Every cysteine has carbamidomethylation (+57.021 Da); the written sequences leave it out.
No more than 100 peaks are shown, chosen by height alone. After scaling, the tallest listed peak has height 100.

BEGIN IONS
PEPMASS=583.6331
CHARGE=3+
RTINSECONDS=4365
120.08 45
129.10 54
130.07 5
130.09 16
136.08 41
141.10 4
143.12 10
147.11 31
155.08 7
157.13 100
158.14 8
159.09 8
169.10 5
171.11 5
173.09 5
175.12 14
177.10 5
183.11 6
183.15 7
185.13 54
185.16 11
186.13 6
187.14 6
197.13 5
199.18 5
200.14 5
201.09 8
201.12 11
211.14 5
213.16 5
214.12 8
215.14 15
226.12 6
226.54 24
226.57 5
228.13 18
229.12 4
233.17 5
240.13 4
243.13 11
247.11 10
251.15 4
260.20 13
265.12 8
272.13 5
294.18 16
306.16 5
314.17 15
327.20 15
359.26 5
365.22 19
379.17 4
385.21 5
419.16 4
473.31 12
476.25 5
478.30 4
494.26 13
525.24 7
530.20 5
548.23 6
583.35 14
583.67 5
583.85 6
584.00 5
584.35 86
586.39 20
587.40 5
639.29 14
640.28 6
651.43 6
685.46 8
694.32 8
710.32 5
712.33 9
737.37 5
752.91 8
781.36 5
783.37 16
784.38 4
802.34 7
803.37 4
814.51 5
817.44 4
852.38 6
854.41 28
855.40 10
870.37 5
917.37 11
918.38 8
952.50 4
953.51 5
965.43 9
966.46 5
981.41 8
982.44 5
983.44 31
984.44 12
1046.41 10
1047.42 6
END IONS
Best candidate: EYIHNYDEVINVLK - near certain
PTMs: none; Calculated mass: 1747.8781 Da; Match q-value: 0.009; Protein match: Glycosyltransferase (Ferpe_1860, H9UEG7); Location: 134-147; Taxon: Fervidobacterium pennivorans; Residues the ladder does not order: E1-D7
Annotated peaks: 147.11 is y1, 260.20 is y2, 359.26 is y3, 473.31 is y4, 586.39 is y5, 685.46 is y6, 814.51 is y7, 129.10 is y1-H2O, 130.09 is y1-NH3, 525.24 is b4-H2O, 639.29 is b5-H2O, 917.37 is b7-H2O, 1046.41 is b8-H2O, 265.12 is a2, 327.20 is internal VIN, 530.20 is internal HNYD, 136.08 is imm Y, 587.40 is y5 isotope, 918.38 is b7-H2O isotope, 1047.42 is b8-H2O isotope

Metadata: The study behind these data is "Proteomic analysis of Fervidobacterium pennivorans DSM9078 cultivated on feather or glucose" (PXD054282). The sample is from Fervidobacterium pennivorans DSM 9078. Recorded for this sample: strain: DSM 9078; genome: CP003260. Enzymatic digestion was performed using trypsin. MS instrument: Orbitrap Exploris 480.